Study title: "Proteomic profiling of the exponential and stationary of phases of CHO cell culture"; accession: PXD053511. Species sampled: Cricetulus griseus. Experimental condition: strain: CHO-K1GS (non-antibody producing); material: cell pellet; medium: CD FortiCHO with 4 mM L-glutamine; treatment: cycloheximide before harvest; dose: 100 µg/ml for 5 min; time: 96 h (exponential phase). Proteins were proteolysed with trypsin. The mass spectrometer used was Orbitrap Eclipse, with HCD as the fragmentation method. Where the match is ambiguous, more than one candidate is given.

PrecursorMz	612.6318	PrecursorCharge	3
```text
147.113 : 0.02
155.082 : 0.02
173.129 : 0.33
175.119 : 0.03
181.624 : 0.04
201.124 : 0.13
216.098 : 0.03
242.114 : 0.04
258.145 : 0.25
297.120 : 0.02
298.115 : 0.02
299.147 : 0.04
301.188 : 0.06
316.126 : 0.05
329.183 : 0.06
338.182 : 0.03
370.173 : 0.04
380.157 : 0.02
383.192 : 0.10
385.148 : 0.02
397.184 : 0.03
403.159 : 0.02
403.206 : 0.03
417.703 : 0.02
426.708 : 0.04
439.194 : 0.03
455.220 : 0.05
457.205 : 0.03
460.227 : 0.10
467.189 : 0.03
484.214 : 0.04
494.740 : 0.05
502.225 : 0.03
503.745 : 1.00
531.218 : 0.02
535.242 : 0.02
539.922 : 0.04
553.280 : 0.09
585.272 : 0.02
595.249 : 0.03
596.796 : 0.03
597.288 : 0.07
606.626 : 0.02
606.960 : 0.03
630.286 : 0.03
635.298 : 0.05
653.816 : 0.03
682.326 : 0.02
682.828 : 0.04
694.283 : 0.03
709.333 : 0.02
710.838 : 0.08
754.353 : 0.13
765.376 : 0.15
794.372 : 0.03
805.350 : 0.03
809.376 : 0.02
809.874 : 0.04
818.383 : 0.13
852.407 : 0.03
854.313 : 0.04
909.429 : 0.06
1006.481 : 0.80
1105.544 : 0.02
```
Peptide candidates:
1) SLGASGGNSVPGSPAHGGGGGR, firm
Modifications: none; Elemental formula: C73H118N28O28; Calculated monoisotopic mass: 1834.8670 Da; Precursor error: +3.6 ppm; Cleavages seen: 16 of 21; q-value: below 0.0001; Measured neutral mass: 1834.874 Da; Order not fixed by the main ion series: S1-L2, P14-A15
Fragment matches:
```text
147.113 : 0.02 ?
155.082 : 0.02 int(PG)
173.129 : 0.33 a2
175.119 : 0.03 y1
181.624 : 0.04 ?
201.124 : 0.13 b2
216.098 : 0.03 int(GAS)
242.114 : 0.04 int(PGS)
258.145 : 0.25 b3
297.120 : 0.02 ?
298.115 : 0.02 ?
299.147 : 0.04 y7^2
301.188 : 0.06 a4
316.126 : 0.05 int(SGGN)
329.183 : 0.06 b4
338.182 : 0.03 ?
370.173 : 0.04 ?
380.157 : 0.02 ?
383.192 : 0.10 y9^2
385.148 : 0.02 ?
397.184 : 0.03 ?
403.159 : 0.02 ?
403.206 : 0.03 y5
417.703 : 0.02 y10-H2O^2
426.708 : 0.04 y10^2
439.194 : 0.03 ?
455.220 : 0.05 y11^2
457.205 : 0.03 ?
460.227 : 0.10 y6
467.189 : 0.03 ?
484.214 : 0.04 ?
494.740 : 0.05 y12-H2O^2
502.225 : 0.03 ?
503.745 : 1.00 y12^2
531.218 : 0.02 ?
535.242 : 0.02 ?
539.922 : 0.04 ?
553.280 : 0.09 y13^2
585.272 : 0.02 ?
595.249 : 0.03 ?
596.796 : 0.03 y14^2
597.288 : 0.07 y7
606.626 : 0.02 precursor-H2O^3
606.960 : 0.03 precursor-NH3^3
630.286 : 0.03 ?
635.298 : 0.05 ?
653.816 : 0.03 y15^2
682.326 : 0.02 y16^2
682.828 : 0.04 y16^2 M+1
694.283 : 0.03 ?
709.333 : 0.02 ?
710.838 : 0.08 y17^2
754.353 : 0.13 y18^2
765.376 : 0.15 y9
794.372 : 0.03 ?
805.350 : 0.03 ?
809.376 : 0.02 y20-H2O^2
809.874 : 0.04 y20-NH3^2
818.383 : 0.13 y20^2
852.407 : 0.03 y10
854.313 : 0.04 ?
909.429 : 0.06 y11
1006.481 : 0.80 y12
1105.544 : 0.02 y13
```